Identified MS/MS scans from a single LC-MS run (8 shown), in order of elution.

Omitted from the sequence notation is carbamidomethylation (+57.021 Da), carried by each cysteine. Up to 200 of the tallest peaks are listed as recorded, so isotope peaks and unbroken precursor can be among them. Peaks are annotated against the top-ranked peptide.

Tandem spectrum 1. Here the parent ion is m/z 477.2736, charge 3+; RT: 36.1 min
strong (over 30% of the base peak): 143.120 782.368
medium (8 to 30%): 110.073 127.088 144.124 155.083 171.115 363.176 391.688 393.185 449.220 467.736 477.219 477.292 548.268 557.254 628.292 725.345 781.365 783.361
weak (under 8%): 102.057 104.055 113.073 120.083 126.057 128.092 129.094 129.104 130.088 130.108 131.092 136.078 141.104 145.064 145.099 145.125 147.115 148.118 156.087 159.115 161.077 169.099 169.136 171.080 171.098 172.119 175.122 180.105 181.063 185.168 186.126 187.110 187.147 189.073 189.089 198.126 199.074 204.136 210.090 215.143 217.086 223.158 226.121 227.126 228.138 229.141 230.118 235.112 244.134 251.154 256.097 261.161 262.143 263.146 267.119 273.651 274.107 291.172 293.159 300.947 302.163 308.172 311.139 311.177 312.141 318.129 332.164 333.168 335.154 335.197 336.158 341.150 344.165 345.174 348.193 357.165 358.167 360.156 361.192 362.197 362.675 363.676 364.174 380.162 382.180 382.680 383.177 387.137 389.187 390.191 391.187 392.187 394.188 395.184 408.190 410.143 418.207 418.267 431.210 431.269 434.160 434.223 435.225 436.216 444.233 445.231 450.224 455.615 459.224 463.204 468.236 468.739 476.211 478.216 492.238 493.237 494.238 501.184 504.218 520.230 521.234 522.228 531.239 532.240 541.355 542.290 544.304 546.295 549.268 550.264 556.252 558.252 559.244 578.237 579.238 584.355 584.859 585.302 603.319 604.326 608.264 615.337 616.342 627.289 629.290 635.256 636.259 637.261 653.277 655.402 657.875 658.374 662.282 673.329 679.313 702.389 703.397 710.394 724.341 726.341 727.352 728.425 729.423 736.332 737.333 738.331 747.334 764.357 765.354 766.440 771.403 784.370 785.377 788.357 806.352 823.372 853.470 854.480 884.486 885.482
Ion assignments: [(147.115, "y1 +K"), (204.136, "y2 +G"), (291.172, "y3 +S"), (348.193, "y4 +G"), (546.295, "y6 +PT"), (273.651, "y6++"), (603.319, "y7 +G"), (302.163, "y7++"), (702.389, "y8 +V"), (186.126, "b2 +KG"), (445.231, "b4 +QM"), (544.304, "b5 +V"), (615.337, "b6 +A"), (308.172, "b6++"), (728.425, "b7 +L"), (129.104, "y1-H2O"), (130.088, "y1-NH3"), (187.110, "y2-NH3"), (585.302, "y7-H2O"), (293.159, "y7-H2O++"), (169.099, "b2-NH3"), (104.055, "immonium M"), (130.108, "y1-H2O 13C"), (131.092, "y1-NH3 13C"), (148.118, "y1 13C"), (604.326, "y7 13C"), (616.342, "b6 13C"), (703.397, "y8 13C"), (729.423, "b7 13C")]
Shortlist:
- KGQMVALVGPTGSGK [fairly high, 90%]
Modified residues: none
Calculated monoisotopic mass: 1428.7759 Da
Precursor error: +16.1 ppm
Likely interfering peptide: GIGPAYMDK [z=2] - b2 171.115, b3 228.138, y2 262.143, y3 393.185, y4 556.252, y5 627.289, y6 724.341, y7 781.365

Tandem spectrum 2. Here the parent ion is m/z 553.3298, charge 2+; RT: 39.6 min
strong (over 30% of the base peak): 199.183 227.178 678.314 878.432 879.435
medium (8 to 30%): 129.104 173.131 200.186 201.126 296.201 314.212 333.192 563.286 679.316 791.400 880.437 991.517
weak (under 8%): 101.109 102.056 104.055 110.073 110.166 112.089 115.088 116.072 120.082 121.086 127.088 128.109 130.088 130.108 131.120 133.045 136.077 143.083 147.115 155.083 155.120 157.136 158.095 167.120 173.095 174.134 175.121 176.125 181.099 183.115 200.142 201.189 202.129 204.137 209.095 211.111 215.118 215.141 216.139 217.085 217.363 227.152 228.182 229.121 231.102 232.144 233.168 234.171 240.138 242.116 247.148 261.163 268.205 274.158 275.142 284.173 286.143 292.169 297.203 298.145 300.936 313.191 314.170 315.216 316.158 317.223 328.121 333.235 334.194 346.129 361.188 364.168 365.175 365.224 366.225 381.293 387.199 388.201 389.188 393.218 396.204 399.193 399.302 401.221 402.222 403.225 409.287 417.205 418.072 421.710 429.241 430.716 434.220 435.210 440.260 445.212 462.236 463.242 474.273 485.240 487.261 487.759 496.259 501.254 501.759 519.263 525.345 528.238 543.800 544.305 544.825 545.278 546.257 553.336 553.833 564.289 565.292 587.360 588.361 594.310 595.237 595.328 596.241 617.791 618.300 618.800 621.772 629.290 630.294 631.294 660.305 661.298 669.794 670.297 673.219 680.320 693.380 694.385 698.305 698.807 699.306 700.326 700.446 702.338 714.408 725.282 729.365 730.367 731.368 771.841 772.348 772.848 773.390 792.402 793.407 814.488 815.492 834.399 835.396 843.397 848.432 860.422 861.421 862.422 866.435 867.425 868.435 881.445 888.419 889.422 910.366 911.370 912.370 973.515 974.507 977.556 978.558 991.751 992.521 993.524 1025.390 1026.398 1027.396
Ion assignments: [(175.121, "y1 +R"), (361.188, "y3 +GE"), (474.273, "y4 +I"), (587.360, "y5 +L"), (700.446, "y6 +L"), (814.488, "y7 +N"), (977.556, "y8 +Y"), (292.169, "b2 +KY"), (158.095, "y1-NH3"), (274.158, "b2-H2O"), (275.142, "b2-NH3"), (389.188, "b3-NH3"), (101.109, "a1"), (102.056, "immonium E"), (112.089, "immonium R-NH3"), (136.077, "immonium Y"), (176.125, "y1 13C"), (588.361, "y5 13C"), (815.492, "y7 13C"), (978.558, "y8 13C")]
Shortlist:
- KYNLLIGER [fairly high, 90%]
Modified residues: none
Calculated monoisotopic mass: 1104.6291 Da
Precursor error: +14.4 ppm
Protein's organism: Carnobacterium divergens
Likely interfering peptide: ILSIDTETGR [z=2] - b2 227.178, y2 232.144, b3 314.212, y3 333.192, y4 462.236, y5 563.286, y6 678.314, y7 791.400, y8 878.432, y9 991.517

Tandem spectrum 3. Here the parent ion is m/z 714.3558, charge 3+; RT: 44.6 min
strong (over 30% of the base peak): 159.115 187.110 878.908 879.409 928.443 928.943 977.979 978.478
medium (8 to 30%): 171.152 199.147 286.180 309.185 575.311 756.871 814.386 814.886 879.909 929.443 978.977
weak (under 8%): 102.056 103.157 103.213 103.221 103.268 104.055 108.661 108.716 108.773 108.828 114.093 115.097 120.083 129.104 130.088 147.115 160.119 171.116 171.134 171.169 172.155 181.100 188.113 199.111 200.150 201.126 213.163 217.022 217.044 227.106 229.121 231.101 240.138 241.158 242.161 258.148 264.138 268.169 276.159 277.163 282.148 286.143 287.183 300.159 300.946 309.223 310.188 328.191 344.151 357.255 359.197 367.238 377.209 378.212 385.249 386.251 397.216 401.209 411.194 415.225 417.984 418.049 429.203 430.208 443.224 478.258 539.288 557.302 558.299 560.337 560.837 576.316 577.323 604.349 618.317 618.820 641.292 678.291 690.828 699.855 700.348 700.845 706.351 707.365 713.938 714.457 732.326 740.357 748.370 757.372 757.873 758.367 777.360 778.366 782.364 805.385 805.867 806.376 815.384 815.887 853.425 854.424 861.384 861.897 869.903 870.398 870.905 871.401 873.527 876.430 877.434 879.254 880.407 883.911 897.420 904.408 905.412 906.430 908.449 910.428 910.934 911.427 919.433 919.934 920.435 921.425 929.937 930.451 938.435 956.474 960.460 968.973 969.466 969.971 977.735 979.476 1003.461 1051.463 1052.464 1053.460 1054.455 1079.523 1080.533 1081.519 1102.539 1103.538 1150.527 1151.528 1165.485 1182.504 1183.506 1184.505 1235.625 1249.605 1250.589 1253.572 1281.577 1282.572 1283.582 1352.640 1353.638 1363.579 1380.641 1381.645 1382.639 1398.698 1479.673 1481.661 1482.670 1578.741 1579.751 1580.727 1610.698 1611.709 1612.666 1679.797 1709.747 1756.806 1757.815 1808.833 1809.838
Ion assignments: [(147.115, "y1 +K"), (276.159, "y2 +E"), (377.209, "y3 +T"), (478.258, "y4 +T"), (575.311, "y5 +P"), (706.351, "y6 +M"), (853.425, "y7 +F"), (1079.523, "y9 +PE"), (1235.625, "y10 +R"), (618.317, "y10++"), (1398.698, "y11 +Y"), (699.855, "y11++"), (756.871, "y12++ +N"), (814.386, "y13++ +D"), (1756.806, "y14 +E"), (878.908, "y14++"), (928.443, "y15++ +V"), (977.979, "y16++ +V"), (187.110, "b2 +SV"), (286.180, "b3 +V"), (385.249, "b4 +V"), (906.430, "b8"), (129.104, "y1-H2O"), (130.088, "y1-NH3"), (258.148, "y2-H2O"), (359.197, "y3-H2O"), (557.302, "y5-H2O"), (805.385, "y13-H2O++"), (805.867, "y13-NH3++"), (869.903, "y14-H2O++"), (919.433, "y15-H2O++"), (968.973, "y16-H2O++"), (969.466, "y16-NH3++"), (268.169, "b3-H2O"), (367.238, "b4-H2O"), (159.115, "a2"), (357.255, "a4"), (171.116, "internal-PT-CO"), (171.152, "internal-VV-CO"), (181.100, "internal-PT-H2O"), (199.111, "internal-PT"), (199.147, "internal-VV"), (201.126, "internal-VE-CO"), (227.106, "internal-PE"), (229.121, "internal-VE"), (231.101, "internal-TE"), (282.148, "internal-PTT-H2O"), (300.159, "internal-PTT"), (328.191, "internal-VVE"), (344.151, "internal-VED"), (429.203, "internal-PTTE"), (102.056, "immonium E"), (104.055, "immonium M"), (120.083, "immonium F"), (160.119, "a2 13C"), (172.155, "internal-VV-CO 13C"), (188.113, "b2 13C"), (200.150, "internal-VV 13C"), (277.163, "y2 13C"), (287.183, "b3 13C"), (378.212, "y3 13C"), (386.251, "b4 13C"), (430.208, "internal-PTTE 13C"), (576.316, "y5 13C"), (577.323, "y5 13C2"), (618.820, "y10++ 13C"), (757.372, "y12++ 13C"), (757.873, "y12++ 13C2"), (814.886, "y13++ 13C"), (815.384, "y13++ 13C2"), (815.887, "y13++ 13C3"), (854.424, "y7 13C"), (870.398, "y14-H2O++ 13C"), (870.905, "y14-H2O++ 13C2"), (871.401, "y14-H2O++ 13C3"), (879.409, "y14++ 13C"), (879.909, "y14++ 13C2"), (880.407, "y14++ 13C3"), (919.934, "y15-H2O++ 13C"), (920.435, "y15-H2O++ 13C2"), (928.943, "y15++ 13C"), (929.443, "y15++ 13C2"), (929.937, "y15++ 13C3"), (969.971, "y16-NH3++ 13C"), (978.478, "y16++ 13C"), (978.977, "y16++ 13C2"), (979.476, "y16++ 13C3"), (1080.533, "y9 13C"), (1757.815, "y14 13C")]
Shortlist:
- SVVVEDNYRPEFMPTTEK [high, 99%]
Modified residues: none
Calculated monoisotopic mass: 2140.0147 Da
Precursor error: +14.4 ppm

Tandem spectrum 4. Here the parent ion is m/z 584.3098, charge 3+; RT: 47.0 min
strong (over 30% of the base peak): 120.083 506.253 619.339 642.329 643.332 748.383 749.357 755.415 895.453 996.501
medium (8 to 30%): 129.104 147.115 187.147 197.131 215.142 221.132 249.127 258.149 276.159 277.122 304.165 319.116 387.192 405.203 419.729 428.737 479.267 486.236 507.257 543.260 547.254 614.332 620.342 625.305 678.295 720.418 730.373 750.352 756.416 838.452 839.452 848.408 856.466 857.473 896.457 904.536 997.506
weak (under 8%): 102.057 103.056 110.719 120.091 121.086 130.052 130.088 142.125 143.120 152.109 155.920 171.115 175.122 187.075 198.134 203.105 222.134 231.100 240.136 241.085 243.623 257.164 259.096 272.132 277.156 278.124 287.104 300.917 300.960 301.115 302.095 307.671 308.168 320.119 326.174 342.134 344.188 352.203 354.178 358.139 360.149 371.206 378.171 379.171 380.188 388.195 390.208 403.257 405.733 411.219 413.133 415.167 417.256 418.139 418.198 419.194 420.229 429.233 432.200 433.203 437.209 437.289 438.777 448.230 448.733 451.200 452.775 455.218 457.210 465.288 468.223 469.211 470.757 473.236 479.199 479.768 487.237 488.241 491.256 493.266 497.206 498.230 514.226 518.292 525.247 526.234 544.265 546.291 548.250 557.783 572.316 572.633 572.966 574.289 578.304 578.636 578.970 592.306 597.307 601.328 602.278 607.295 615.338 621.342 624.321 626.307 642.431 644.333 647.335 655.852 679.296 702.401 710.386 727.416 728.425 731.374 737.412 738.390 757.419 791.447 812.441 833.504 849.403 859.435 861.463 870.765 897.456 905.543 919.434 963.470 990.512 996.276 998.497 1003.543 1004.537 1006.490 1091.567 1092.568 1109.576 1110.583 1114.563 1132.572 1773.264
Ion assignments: [(147.115, "y1 +K"), (276.159, "y2 +E"), (405.203, "y3 +E"), (203.105, "y3++"), (506.253, "y4 +T"), (619.339, "y5 +I"), (748.383, "y6 +E"), (895.453, "y7 +F"), (448.230, "y7++"), (996.501, "y8 +T"), (257.164, "b3 +KGA"), (371.206, "b4 +N"), (486.236, "b5 +D"), (243.623, "b5++"), (543.260, "b6 +G"), (272.132, "b6++"), (642.329, "b7 +V"), (755.415, "b8 +L"), (856.466, "b9 +T"), (428.737, "b9++"), (1003.543, "b10 +F"), (1132.572, "b11 +E"), (129.104, "y1-H2O"), (130.088, "y1-NH3"), (258.149, "y2-H2O"), (387.192, "y3-H2O"), (488.241, "y4-H2O"), (601.328, "y5-H2O"), (730.373, "y6-H2O"), (1091.567, "y9-H2O"), (546.291, "y9-H2O++"), (240.136, "b3-NH3"), (354.178, "b4-NH3"), (468.223, "b5-H2O"), (469.211, "b5-NH3"), (525.247, "b6-H2O"), (526.234, "b6-NH3"), (624.321, "b7-H2O"), (625.305, "b7-NH3"), (737.412, "b8-H2O"), (738.390, "b8-NH3"), (838.452, "b9-H2O"), (419.729, "b9-H2O++"), (493.266, "b10-H2O++"), (1114.563, "b11-H2O"), (557.783, "b11-H2O++"), (614.332, "b12-H2O++"), (727.416, "a8"), (578.304, "parent-H2O+++"), (187.147, "internal-LT-CO"), (197.131, "internal-LT-H2O"), (215.142, "internal-LT"), (221.132, "internal-TF-CO"), (231.100, "internal-TE"), (241.085, "internal-EE-H2O"), (249.127, "internal-TF"), (259.096, "internal-EE"), (277.122, "internal-FE"), (287.104, "internal-NDG"), (326.174, "internal-EIT-H2O"), (344.188, "internal-EIT"), (358.139, "internal-GAND"), (378.171, "internal-TFE"), (390.208, "internal-FEI"), (491.256, "internal-LTFE"), (102.057, "immonium E"), (120.083, "immonium F"), (121.086, "immonium F 13C"), (198.134, "internal-LT-H2O 13C"), (222.134, "internal-TF-CO 13C"), (278.124, "internal-FE 13C"), (379.171, "internal-TFE 13C"), (388.195, "y3-H2O 13C"), (420.229, "b9-H2O++ 13C"), (448.733, "y7++ 13C"), (487.237, "b5 13C"), (507.257, "y4 13C"), (544.265, "b6 13C"), (578.636, "parent-H2O+++ 13C"), (578.970, "parent-H2O+++ 13C2"), (620.342, "y5 13C"), (621.342, "y5 13C2"), (626.307, "b7-NH3 13C"), (643.332, "b7 13C"), (644.333, "b7 13C2"), (728.425, "a8 13C"), (731.374, "y6-H2O 13C"), (756.416, "b8 13C"), (757.419, "b8 13C2"), (839.452, "b9-H2O 13C"), (857.473, "b9 13C"), (896.457, "y7 13C"), (897.456, "y7 13C2"), (997.506, "y8 13C"), (1092.568, "y9-H2O 13C")]
Shortlist:
- KGANDGVLTFEITEEK [high, 99%]
Modified residues: none
Calculated monoisotopic mass: 1749.8785 Da
Precursor error: +16.6 ppm
Protein's organism: Carnobacterium divergens

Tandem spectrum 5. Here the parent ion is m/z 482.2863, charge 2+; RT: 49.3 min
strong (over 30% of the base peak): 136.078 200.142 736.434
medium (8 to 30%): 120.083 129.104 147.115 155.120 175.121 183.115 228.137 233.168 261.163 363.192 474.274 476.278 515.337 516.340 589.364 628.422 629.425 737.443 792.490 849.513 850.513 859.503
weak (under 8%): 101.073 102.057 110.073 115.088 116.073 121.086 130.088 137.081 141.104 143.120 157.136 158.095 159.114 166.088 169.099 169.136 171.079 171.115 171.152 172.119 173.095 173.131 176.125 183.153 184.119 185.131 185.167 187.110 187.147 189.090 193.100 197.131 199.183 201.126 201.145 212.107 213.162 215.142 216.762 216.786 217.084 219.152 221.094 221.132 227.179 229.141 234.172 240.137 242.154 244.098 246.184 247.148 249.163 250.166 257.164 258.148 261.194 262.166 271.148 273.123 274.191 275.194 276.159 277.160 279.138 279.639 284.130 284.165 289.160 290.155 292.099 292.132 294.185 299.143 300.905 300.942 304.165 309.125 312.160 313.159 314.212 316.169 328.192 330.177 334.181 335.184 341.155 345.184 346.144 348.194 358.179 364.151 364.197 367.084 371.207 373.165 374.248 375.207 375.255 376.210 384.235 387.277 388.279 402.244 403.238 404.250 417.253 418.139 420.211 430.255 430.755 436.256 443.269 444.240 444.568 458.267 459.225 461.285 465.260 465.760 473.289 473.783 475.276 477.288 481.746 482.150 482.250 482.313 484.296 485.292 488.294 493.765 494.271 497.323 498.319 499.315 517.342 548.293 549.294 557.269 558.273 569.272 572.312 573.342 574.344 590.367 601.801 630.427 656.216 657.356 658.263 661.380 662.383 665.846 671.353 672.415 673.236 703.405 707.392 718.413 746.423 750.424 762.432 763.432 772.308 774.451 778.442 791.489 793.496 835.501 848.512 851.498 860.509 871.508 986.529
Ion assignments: [(147.115, "y1 +K"), (276.159, "y2 +E"), (363.192, "y3 +S"), (476.278, "y4 +I"), (589.364, "y5 +I"), (736.434, "y6 +F"), (849.513, "y7 +I"), (228.137, "b2 +NI"), (375.207, "b3 +F"), (488.294, "b4 +I"), (129.104, "y1-H2O"), (130.088, "y1-NH3"), (258.148, "y2-H2O"), (345.184, "y3-H2O"), (458.267, "y4-H2O"), (358.179, "b3-NH3"), (200.142, "a2"), (173.131, "internal-IS-CO"), (183.115, "internal-IS-H2O"), (189.090, "internal-SE-CO"), (199.183, "internal-II-CO"), (201.126, "internal-IS"), (217.084, "internal-SE"), (227.179, "internal-II"), (233.168, "internal-IF-CO"), (261.163, "internal-IF"), (314.212, "internal-IIS"), (374.248, "internal-IFI"), (461.285, "internal-FIIS"), (102.057, "immonium E"), (120.083, "immonium F"), (121.086, "immonium F 13C"), (184.119, "internal-IS-H2O 13C"), (201.145, "a2 13C"), (229.141, "b2 13C"), (234.172, "internal-IF-CO 13C"), (262.166, "internal-IF 13C"), (277.160, "y2 13C"), (364.197, "y3 13C"), (375.255, "internal-IFI 13C"), (376.210, "b3 13C"), (590.367, "y5 13C"), (737.443, "y6 13C"), (850.513, "y7 13C")]
Shortlist:
- NIFIISEK [high, 99%]
Modified residues: none
Calculated monoisotopic mass: 962.5437 Da
Precursor error: +14.9 ppm
Likely interfering peptide: LGYLQIVR [z=2] - b2 171.115, y1 175.121, y2 274.191, b3 334.181, y3 387.277, y4 515.337, y5 628.422, y6 791.489, y7 848.512

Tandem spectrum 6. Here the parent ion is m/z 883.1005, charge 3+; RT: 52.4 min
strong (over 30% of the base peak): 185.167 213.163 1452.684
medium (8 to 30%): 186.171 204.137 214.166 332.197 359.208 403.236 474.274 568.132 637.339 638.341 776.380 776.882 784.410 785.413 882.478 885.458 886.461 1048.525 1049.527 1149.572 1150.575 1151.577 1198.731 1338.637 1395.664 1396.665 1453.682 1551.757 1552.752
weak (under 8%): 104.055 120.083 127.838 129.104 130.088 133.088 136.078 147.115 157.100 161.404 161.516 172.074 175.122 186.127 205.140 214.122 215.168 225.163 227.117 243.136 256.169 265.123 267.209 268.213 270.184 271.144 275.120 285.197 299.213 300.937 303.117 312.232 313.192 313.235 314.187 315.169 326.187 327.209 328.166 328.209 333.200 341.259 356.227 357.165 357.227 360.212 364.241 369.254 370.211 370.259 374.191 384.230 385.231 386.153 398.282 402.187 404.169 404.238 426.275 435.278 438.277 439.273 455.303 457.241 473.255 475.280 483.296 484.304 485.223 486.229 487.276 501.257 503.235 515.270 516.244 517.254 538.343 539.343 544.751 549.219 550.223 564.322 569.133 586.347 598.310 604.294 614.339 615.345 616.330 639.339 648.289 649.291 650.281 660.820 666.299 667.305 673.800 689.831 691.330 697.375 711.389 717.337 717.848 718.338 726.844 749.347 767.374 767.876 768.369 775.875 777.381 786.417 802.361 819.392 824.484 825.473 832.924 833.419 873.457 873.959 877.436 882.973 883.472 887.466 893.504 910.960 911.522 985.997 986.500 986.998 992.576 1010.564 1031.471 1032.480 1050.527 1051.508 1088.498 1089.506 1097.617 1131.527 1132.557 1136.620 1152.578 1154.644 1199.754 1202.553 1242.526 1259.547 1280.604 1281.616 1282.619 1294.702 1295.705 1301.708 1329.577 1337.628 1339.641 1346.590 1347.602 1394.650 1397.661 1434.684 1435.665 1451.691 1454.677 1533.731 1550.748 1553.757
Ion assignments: [(175.122, "y1 +R"), (359.208, "y3 +PS"), (473.255, "y4 +N"), (604.294, "y5 +M"), (691.330, "y6 +S"), (819.392, "y7 +Q"), (1031.471, "y9 +PD"), (516.244, "y9++"), (1088.498, "y10 +G"), (544.751, "y10++"), (1259.547, "y12 +GN"), (1346.590, "y13 +S"), (673.800, "y13++"), (364.241, "b3 +ILH"), (435.278, "b4 +A"), (564.322, "b5 +E"), (711.389, "b6 +F"), (824.484, "b7 +L"), (911.522, "b8 +S"), (1010.564, "b9 +V"), (1097.617, "b10 +S"), (1154.644, "b11 +G"), (1301.708, "b12 +F"), (802.361, "y7-NH3"), (1242.526, "y12-NH3"), (1329.577, "y13-NH3"), (1202.553, "y23-NH3++"), (893.504, "b8-H2O"), (992.576, "b9-H2O"), (1136.620, "b11-H2O"), (877.436, "parent-NH3+++"), (104.055, "immonium M"), (120.083, "immonium F"), (360.212, "y3 13C"), (1032.480, "y9 13C"), (1089.506, "y10 13C"), (1347.602, "y13 13C")]
Shortlist:
- ILHAEFLSVSGFSGNGPDQSMNPSR [fairly high, 90%]
Modified residues: none
Calculated monoisotopic mass: 2646.2496 Da
Precursor error: +11.3 ppm
Likely interfering peptide: VLVGGGMTYTFYAAQGK [z=2] - y1 147.115, y2 204.137, b2 213.163, b3 312.232, y3 332.197, b4 369.254, y4 403.236, b5 426.275, y5 474.274, b6 483.296, b7 614.339, y6 637.339, y7 784.410, y8 885.458, y9 1048.525, y10 1149.572, y12 1337.628, y13 1394.650, y15 1550.748

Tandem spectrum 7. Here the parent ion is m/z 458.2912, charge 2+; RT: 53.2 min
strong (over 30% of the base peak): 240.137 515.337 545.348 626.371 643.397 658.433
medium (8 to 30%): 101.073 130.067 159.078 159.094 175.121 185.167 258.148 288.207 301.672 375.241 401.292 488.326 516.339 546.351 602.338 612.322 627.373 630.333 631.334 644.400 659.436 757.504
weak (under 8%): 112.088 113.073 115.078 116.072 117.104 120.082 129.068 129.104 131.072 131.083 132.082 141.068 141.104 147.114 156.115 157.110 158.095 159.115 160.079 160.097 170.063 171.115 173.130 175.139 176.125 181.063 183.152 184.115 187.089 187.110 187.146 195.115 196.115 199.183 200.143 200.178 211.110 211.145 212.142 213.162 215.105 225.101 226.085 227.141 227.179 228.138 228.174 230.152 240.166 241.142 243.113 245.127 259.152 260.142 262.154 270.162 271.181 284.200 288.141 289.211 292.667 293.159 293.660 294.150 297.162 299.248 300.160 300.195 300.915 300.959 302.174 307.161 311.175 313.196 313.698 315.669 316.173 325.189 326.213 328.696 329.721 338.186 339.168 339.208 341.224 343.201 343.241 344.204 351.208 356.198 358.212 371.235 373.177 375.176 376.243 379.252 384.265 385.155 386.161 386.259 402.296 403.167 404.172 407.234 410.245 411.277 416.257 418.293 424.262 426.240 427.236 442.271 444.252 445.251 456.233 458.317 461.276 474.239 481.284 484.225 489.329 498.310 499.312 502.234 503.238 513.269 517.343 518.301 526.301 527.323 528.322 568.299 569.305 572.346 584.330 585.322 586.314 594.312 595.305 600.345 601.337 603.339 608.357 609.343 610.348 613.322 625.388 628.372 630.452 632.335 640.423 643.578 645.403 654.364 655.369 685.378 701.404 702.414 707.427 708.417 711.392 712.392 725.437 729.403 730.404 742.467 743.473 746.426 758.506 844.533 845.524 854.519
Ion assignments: [(175.121, "y1 +R"), (262.154, "y2 +S"), (375.241, "y3 +L"), (488.326, "y4 +L"), (545.348, "y5 +G"), (658.433, "y6 +L"), (329.721, "y6++"), (757.504, "y7 +V"), (379.252, "y7++"), (844.533, "y8 +S"), (159.078, "b2 +AS"), (258.148, "b3 +V"), (371.235, "b4 +L"), (157.110, "y1-H2O"), (158.095, "y1-NH3"), (245.127, "y2-NH3"), (358.212, "y3-NH3"), (528.322, "y5-NH3"), (640.423, "y6-H2O"), (141.068, "b2-H2O"), (240.137, "b3-H2O"), (410.245, "b5-H2O"), (131.083, "a2"), (230.152, "a3"), (343.241, "a4"), (159.115, "internal-SV-CO"), (171.115, "internal-LG"), (185.167, "internal-VL-CO"), (187.110, "internal-SV"), (199.183, "internal-LL-CO"), (213.162, "internal-VL"), (227.179, "internal-LL"), (284.200, "internal-LGL"), (300.195, "internal-SVL"), (112.088, "immonium R-NH3"), (176.125, "y1 13C"), (241.142, "b3-H2O 13C"), (259.152, "b3 13C"), (376.243, "y3 13C"), (489.329, "y4 13C"), (546.351, "y5 13C"), (659.436, "y6 13C"), (758.506, "y7 13C")]
Shortlist:
- ASVLGLLSR [high, 99%]
Modified residues: none
Calculated monoisotopic mass: 914.5549 Da
Precursor error: +14.1 ppm
Protein's organism: Carnobacterium divergens
Likely interfering peptide: KVDTWVQNLLR [z=3] - b2 228.174, y2 288.207, b3 343.201, y3 401.292, b4 444.252, y4 515.337, b5 630.333, y5 643.397, b6 729.403, y6 742.467

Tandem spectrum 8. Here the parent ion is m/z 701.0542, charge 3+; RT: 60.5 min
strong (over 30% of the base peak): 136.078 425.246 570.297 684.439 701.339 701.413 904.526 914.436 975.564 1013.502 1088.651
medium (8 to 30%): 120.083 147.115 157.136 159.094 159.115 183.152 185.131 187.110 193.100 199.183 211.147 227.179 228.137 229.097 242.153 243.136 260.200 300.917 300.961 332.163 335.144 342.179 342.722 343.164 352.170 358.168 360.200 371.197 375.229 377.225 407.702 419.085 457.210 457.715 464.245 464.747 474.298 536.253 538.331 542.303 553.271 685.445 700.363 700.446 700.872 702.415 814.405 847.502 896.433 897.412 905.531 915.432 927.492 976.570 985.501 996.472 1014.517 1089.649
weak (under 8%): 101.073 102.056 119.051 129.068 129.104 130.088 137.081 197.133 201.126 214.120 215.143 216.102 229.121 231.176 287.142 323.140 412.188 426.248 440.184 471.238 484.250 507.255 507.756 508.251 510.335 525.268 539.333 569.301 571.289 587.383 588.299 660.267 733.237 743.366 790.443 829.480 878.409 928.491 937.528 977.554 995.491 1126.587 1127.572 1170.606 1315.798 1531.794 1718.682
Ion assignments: [(147.115, "y1 +K"), (260.200, "y2 +I"), (375.229, "y3 +D"), (474.298, "y4 +V"), (587.383, "y5 +L"), (684.439, "y6 +P"), (342.722, "y6++"), (847.502, "y7 +Y"), (904.526, "y8 +G"), (975.564, "y9 +A"), (1088.651, "y10 +L"), (129.068, "b2 +AG"), (242.153, "b3 +L"), (371.197, "b4 +E"), (743.366, "b8"), (914.436, "b10 +NG"), (1013.502, "b11 +V"), (1126.587, "b12 +L"), (129.104, "y1-H2O"), (130.088, "y1-NH3"), (897.412, "b10-NH3"), (995.491, "b11-H2O"), (996.472, "b11-NH3"), (101.073, "a2"), (985.501, "a11"), (157.136, "internal-LA-CO"), (183.152, "internal-PL-CO"), (185.131, "internal-LA"), (201.126, "internal-SL"), (211.147, "internal-PL"), (215.143, "internal-LE-CO"), (229.121, "internal-LD"), (243.136, "internal-LE"), (343.164, "internal-LDN"), (425.246, "internal-PLVD"), (538.331, "internal-PLVDI"), (102.056, "immonium E"), (136.078, "immonium Y"), (137.081, "immonium Y 13C"), (426.248, "internal-PLVD 13C"), (539.333, "internal-PLVDI 13C"), (685.445, "y6 13C"), (905.531, "y8 13C"), (915.432, "b10 13C"), (976.570, "y9 13C"), (1089.649, "y10 13C")]
Shortlist:
- AGLEGSLDNGVLAGYPLVDIK [high, 99%]
Modified residues: none
Calculated monoisotopic mass: 2100.1103 Da
Precursor error: +14.5 ppm
Protein's organism: Carnobacterium divergens

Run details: Conditions of this sample: material: bacterial cells; medium: meat simulation medium; time: exponential growth phase. For digestion, trypsin was used. Fragmentation by HCD; spectra measured on Q Exactive HF-X.